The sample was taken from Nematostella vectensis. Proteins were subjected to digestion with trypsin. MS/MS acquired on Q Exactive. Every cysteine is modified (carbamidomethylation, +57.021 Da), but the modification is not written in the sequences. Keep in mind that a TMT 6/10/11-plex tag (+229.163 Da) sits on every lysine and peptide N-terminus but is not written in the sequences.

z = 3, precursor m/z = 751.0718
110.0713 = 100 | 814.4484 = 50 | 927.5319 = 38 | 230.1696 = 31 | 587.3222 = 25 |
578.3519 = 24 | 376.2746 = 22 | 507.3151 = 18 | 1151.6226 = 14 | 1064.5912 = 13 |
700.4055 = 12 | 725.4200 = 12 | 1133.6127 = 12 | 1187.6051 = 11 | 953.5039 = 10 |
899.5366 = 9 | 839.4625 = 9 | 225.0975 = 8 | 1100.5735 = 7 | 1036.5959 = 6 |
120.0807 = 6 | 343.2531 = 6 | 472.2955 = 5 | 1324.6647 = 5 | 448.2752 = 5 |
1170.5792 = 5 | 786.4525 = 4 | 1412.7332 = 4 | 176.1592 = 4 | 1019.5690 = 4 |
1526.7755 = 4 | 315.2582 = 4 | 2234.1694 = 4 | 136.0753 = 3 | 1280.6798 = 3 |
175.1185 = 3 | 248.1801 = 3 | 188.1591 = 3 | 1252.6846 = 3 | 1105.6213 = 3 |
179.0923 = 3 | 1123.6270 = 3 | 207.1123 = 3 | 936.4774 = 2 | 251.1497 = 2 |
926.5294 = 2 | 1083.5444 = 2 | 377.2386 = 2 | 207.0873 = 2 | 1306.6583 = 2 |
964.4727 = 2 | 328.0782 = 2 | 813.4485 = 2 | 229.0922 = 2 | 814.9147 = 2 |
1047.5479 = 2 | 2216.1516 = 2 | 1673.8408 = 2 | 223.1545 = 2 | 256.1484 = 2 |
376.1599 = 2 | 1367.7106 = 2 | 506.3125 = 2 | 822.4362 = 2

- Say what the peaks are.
  376.2746 (y1 +K) | 507.3151 (y2 +M) | 578.3519 (y3 +A) | 725.4200 (y4 +F) | 839.4625 (y5 +N) | 953.5039 (y6 +N) | 1100.5735 (y7 +F) | 1187.6051 (y8 +S) | 1324.6647 (y9 +H) | 343.2531 (b1 +L) | 472.2955 (b2 +E) | 587.3222 (b3 +D) | 700.4055 (b4 +I) | 814.4484 (b5 +N) | 927.5319 (b6 +L) | 1064.5912 (b7 +H) | 1151.6226 (b8 +S) | 1412.7332 (b10 +FN) | 1526.7755 (b11 +N) | 1673.8408 (b12 +F) | 822.4362 (y5-NH3) | 936.4774 (y6-NH3) | 1083.5444 (y7-NH3) | 1170.5792 (y8-NH3) | 1306.6583 (y9-H2O) | 1133.6127 (b8-H2O) | 1280.6798 (b9-H2O) | 315.2582 (a1) | 786.4525 (a5) | 899.5366 (a6) | 1036.5959 (a7) | 1123.6270 (a8) | 207.0873 (internal HS-H2O) | 223.1545 (internal LH-CO) | 225.0975 (internal HS) | 229.0922 (internal NN) | 251.1497 (internal LH) | 376.1599 (internal FNN) | 110.0713 (imm. H) | 120.0807 (imm. F) | 230.1696 (whole tag)

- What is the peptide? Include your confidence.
  LEDINLHSFNNFAMK, 99%

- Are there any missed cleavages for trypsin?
  No missed cleavages.

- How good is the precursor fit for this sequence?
  Calc. m/z 751.0697, error +2.8 ppm.